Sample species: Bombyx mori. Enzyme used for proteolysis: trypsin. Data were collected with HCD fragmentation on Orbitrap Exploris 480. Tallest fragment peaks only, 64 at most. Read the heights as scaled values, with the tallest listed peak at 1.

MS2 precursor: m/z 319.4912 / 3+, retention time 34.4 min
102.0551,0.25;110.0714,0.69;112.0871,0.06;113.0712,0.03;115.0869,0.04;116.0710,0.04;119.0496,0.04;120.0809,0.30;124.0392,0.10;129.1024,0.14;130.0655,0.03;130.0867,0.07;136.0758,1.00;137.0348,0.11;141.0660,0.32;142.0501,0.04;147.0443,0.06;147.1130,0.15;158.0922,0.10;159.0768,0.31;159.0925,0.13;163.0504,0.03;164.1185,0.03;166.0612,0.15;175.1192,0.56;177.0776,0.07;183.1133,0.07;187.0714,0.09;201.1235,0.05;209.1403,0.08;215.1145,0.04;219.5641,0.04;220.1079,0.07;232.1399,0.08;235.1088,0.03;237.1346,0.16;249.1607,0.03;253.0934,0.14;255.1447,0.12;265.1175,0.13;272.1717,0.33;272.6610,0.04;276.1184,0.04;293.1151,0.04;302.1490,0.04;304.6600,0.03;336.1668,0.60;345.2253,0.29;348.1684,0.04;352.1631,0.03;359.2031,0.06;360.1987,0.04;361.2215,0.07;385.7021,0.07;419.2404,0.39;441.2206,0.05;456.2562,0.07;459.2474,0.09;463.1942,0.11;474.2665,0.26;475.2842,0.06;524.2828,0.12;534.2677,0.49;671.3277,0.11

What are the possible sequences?
1. GEVHDFPR - 0.99

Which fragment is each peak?
E immonium	102.0551
H immonium	110.0714
R-NH3 immonium	112.0871
F immonium	120.0809
y1-NH3	158.0922
a2	159.0768
y1	175.1192
b2	187.0714
internal VH-CO	209.1403
internal VH	237.1346
internal HD	253.0934
y2-NH3	255.1447
y2	272.1717
y5++	336.1668
internal VHD	352.1631
y6++	385.7021
y3	419.2404
y7-H2O++	441.2206
y4	534.2677
y5	671.3277